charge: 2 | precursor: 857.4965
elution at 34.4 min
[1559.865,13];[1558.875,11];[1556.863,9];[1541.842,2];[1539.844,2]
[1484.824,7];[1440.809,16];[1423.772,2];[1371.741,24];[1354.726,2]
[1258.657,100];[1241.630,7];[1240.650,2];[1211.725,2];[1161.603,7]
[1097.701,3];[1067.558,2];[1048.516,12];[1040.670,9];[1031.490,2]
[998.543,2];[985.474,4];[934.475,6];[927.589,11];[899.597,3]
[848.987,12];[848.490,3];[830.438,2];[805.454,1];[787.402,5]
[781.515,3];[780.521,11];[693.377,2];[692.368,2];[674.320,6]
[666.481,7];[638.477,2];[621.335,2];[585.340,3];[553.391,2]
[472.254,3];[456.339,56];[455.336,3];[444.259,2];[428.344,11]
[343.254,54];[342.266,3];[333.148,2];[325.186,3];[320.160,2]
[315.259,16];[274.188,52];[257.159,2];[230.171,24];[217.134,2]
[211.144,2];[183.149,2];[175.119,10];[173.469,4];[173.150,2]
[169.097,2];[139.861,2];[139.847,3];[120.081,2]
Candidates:
  [TMT6plex]-LLPINFIGNNDVR, probability 99%
Modified residues: a TMT 6/10/11-plex tag on the N-terminus; Formula: C75[13C]4H129N20[15N]O21; Mass error: +0.5 ppm; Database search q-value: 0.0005; Residues whose order the peaks leave open: N10-D11
What each peak is: 175.12 (y(1)), 274.19 (y(2)), 674.32 (y(6)), 787.40 (y(7)), 934.48 (y(8)), 1048.52 (y(9)), 1161.60 (y(10)), 1258.66 (y(11)), 1371.74 (y(12)), 343.25 (b(1)), 456.34 (b(2)), 553.39 (b(3)), 666.48 (b(4)), 780.52 (b(5)), 927.59 (b(6)), 1040.67 (b(7)), 1097.70 (b(8)), 1211.73 (b(9)), 1440.81 (b(11)), 257.16 (y(2)-NH3), 1031.49 (y(9)-NH3), 1240.65 (y(11)-H2O), 1241.63 (y(11)-NH3), 1354.73 (y(12)-NH3), 1423.77 (b(11)-NH3), 315.26 (a(1)), 428.34 (a(2)), 638.48 (a(4)), 899.60 (a(6)), 848.49 (precursor-H2O²⁺), 848.99 (precursor-NH3²⁺), 183.15 (int LP-CO), 211.14 (int LP), 325.19 (int PIN), 472.25 (int PINF), 585.34 (int PINFI), 120.08 (F immonium), 230.17 (cleaved tag)

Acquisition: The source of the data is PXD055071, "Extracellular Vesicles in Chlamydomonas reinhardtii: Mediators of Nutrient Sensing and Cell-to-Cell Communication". The sample originates from Chlamydomonas reinhardtii. Sample details: material: extracellular vesicles from culture medium. Proteolysis was carried out with trypsin. The measurements used Orbitrap Fusion as the mass spectrometer and HCD for fragmentation.